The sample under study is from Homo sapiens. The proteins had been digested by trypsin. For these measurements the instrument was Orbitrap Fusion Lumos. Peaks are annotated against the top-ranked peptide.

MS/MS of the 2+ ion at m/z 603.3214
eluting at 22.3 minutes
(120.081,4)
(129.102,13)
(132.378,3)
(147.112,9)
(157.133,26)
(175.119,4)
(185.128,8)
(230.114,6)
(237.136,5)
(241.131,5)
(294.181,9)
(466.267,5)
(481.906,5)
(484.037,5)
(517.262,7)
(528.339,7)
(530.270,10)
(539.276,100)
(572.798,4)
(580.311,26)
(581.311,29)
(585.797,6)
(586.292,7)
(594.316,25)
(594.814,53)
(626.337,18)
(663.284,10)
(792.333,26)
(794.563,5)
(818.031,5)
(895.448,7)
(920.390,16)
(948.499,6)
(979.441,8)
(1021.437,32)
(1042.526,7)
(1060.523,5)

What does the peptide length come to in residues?
10 residues.

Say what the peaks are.
y1 +K at 147.112 | y2 +F at 294.181 | y4 +TA at 466.267 | y5 +N at 580.311 | y8 +RPD at 948.499 | b5 at 626.337 | b9++ at 530.270 | y1-H2O at 129.102 | b2-NH3 at 241.131 | b8-NH3 at 895.448 | precursor-H2O++ at 594.316 | precursor-NH3++ at 594.814 | imm F at 120.081

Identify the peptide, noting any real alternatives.
TRRPDNTAFK (0.99)

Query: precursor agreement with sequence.
With a calculated m/z of 603.3229, the error comes to -2.5 ppm.

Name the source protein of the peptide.
Cell cycle control protein 50A (TMEM30A, Q9NV96), residues 25 to 34.

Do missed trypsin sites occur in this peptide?
The count is 1, after R2.